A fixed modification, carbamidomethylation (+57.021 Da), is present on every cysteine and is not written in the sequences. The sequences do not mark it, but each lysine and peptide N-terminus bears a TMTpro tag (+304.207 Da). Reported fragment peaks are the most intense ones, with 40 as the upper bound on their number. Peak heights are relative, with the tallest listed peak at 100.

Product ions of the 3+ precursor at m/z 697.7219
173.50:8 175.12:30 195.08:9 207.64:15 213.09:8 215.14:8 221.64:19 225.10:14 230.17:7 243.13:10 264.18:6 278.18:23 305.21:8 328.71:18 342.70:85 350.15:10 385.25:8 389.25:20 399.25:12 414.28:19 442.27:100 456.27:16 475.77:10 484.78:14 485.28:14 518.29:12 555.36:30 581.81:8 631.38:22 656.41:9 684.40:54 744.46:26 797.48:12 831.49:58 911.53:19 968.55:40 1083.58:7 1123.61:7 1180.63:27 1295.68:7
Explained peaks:
| m/z | ion |
|---|---|
| 175.12 | y1 |
| 389.25 | y3 |
| 518.29 | y4 |
| 631.38 | y5 |
| 744.46 | y6 |
| 831.49 | y7 |
| 968.55 | y8 |
| 484.78 | y8^2 |
| 1083.58 | y9 |
| 1180.63 | y10 |
| 442.27 | b1 |
| 221.64 | b1^2 |
| 555.36 | b2 |
| 278.18 | b2^2 |
| 684.40 | b3 |
| 342.70 | b3^2 |
| 797.48 | b4 |
| 399.25 | b4^2 |
| 911.53 | b5 |
| 456.27 | b5^2 |
| 1123.61 | b7 |
| 475.77 | y8-H2O^2 |
| 581.81 | y10-H2O^2 |
| 414.28 | a1 |
| 656.41 | a3 |
| 213.09 | PD internal |
| 215.14 | TL internal |
| 225.10 | HS internal |
| 243.13 | LE internal |
| 350.15 | PDH internal |
| 305.21 | tag ion |
| 485.28 | y8^2 M+1 |
Candidates: {"HLEINPDHSIIETLR": "99%"}
Modified residues: only the fixed ones
Formula: C86[13C]7H152N24[15N]2O28
Error: -0.3 ppm
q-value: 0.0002
Neutral mass: 2090.144 Da
Residues whose order the peaks leave open: T13-L14

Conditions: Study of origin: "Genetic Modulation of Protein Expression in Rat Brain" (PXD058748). Sample origin: Rattus norvegicus. The protease here was trypsin. How were the spectra acquired? On Orbitrap Fusion, using HCD.